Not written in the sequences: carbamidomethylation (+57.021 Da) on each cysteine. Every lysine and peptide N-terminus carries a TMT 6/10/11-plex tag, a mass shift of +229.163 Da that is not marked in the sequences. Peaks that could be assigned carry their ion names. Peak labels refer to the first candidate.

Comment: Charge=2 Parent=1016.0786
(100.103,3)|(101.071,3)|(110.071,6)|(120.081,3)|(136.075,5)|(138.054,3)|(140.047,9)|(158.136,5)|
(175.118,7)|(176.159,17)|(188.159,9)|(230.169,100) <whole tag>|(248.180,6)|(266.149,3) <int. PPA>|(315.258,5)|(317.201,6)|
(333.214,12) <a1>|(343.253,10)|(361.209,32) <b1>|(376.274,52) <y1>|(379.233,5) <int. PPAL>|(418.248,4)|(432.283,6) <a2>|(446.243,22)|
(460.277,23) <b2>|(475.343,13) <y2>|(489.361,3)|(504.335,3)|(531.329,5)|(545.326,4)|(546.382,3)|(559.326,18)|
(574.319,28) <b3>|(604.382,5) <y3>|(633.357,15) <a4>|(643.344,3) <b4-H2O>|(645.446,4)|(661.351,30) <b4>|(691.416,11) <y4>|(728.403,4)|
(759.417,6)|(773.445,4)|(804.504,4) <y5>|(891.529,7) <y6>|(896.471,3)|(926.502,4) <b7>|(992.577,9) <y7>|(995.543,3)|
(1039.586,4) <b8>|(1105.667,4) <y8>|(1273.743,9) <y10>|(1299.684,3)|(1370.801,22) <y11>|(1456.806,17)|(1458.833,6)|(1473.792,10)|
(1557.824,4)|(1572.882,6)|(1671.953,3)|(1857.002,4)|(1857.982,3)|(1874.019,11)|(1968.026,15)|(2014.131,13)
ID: MVNSPPALTSLSEVK, secure
Modified residues: only the fixed ones | Theoretical neutral mass: 2030.1488 Da | Precursor mass error: -3.0 ppm | Intensity explained: 59% | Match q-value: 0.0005 | Residues the ladder does not order: P6-A7

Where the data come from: Taxonomy: Nematostella vectensis. The enzyme used for digestion was trypsin. Spectra from Q Exactive.